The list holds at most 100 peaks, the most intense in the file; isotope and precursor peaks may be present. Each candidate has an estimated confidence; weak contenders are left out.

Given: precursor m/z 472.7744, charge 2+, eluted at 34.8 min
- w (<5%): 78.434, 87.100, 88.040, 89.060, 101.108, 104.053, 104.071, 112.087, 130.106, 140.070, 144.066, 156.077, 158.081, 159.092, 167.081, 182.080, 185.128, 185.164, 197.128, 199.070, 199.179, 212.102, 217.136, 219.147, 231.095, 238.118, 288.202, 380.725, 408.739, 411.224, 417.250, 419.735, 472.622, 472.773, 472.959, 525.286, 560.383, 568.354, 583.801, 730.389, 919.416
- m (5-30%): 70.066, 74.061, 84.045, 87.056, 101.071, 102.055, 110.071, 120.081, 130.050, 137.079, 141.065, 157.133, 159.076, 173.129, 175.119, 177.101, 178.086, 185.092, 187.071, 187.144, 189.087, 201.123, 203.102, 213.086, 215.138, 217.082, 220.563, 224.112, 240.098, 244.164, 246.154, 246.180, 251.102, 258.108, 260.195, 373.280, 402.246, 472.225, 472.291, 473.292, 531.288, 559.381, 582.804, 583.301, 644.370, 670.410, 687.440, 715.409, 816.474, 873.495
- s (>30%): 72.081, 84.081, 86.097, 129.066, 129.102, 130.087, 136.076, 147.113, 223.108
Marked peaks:
147.113  y_1+
260.195  y_2+
373.280  y_3+
559.381  y_5+
687.440  y_6+
816.474  y_7+
408.739  y_7++
873.495  y_8+
129.066  b_2+
258.108  b_3+
129.102  y_1-H2O+
130.087  y_1-NH3+
670.410  y_6-NH3+
240.098  b_3-H2O+
101.071  a_2+
472.773  precursor++
72.081  imm. V
84.045  imm. E-H2O
84.081  imm. K-NH3
86.097  imm. L/I
101.108  imm. K
102.055  imm. E
87.100  imm. L/I 13C
130.106  y_1-H2O+ 13C
560.383  y_5+ 13C
Possible sequences:
  AGEQSVLLK (high, 99%)
Elemental formula: C41H73N11O14
Theoretical neutral mass: 943.5338 Da
Matched intensity: 44%
Bond coverage: 7 of 8
From protein: Cytoplasmic dynein 2 heavy chain 1 (DYNC2H1, Q8NCM8)
Organism: Homo sapiens
Precursor neutral mass: 943.534 Da
Order taken from the database: S5-V6
Further peaks fit a co-eluting peptide: ETALENIR/2 at m/z 473.25, with y_1+ 175.119, b_2+ 231.095, y_2+ 288.202, y_3+ 402.246, y_4+ 531.288, y_5+ 644.370, y_6+ 715.409

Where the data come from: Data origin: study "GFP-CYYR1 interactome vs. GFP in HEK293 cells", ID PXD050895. Organism of origin: Homo sapiens. Conditions of this sample: strain: HEK293; material: cell lysate; extract: GFP-Trap affinity pull-down. Protein digestion was performed with trypsin. Instrument: Q Exactive HF-X; fragmentation: HCD.